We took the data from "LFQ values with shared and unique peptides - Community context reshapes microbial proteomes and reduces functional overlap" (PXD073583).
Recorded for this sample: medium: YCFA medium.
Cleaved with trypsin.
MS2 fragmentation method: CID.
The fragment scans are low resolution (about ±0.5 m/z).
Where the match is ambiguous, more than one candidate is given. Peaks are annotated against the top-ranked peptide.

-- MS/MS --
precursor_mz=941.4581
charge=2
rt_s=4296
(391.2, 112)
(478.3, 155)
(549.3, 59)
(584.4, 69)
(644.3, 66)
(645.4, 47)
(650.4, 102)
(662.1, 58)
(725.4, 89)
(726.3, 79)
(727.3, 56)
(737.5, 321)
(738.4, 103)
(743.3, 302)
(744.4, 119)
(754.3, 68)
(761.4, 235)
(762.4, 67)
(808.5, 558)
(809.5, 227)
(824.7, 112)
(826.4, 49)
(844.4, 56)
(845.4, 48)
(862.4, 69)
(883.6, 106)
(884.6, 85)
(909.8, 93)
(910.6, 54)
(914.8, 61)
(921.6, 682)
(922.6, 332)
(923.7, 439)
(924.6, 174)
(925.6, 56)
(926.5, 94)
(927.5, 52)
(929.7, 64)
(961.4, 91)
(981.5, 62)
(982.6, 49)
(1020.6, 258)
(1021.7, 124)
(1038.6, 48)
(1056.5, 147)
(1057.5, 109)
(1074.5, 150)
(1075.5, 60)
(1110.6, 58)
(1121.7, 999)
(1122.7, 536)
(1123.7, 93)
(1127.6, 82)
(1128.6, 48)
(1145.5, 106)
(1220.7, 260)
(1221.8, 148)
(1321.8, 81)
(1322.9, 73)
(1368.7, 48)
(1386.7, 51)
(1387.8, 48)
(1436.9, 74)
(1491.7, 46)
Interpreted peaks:
| m/z | ion |
|---|---|
| 391.2 | y3 |
| 478.3 | y4 |
| 549.3 | y5 |
| 650.4 | y6 |
| 737.5 | y7 |
| 808.5 | y8 |
| 921.6 | y9 |
| 1020.6 | y10 |
| 1121.7 | y11 |
| 1220.7 | y12 |
| 1321.8 | y13 |
| 662.1 | b6 |
| 761.4 | b7 |
| 862.4 | b8 |
| 961.4 | b9 |
| 1074.5 | b10 |
| 1145.5 | b11 |
| 1491.7 | b15 |
| 824.7 | y16-18^2 |
| 644.3 | b6-18 |
| 743.3 | b7-18 |
| 844.4 | b8-18 |
| 1056.5 | b10-18 |
| 1127.6 | b11-18 |
| 1386.7 | b14-18 |
| 738.4 | y7 13C |
| 762.4 | b7 13C |
| 809.5 | y8 13C |
| 922.6 | y9 13C |
| 1021.7 | y10 13C |
| 1075.5 | b10 13C |
| 1122.7 | y11 13C |
| 1221.8 | y12 13C |
| 1322.9 | y13 13C |
Peptide matches: {"DTN[Deamidated]DNTVTVIASTASPFK": "low, 50%", "DTNDN[Deamidated]TVTVIASTASPFK": "low, 40%"}
Protein's organism: Butyrivibrio fibrisolvens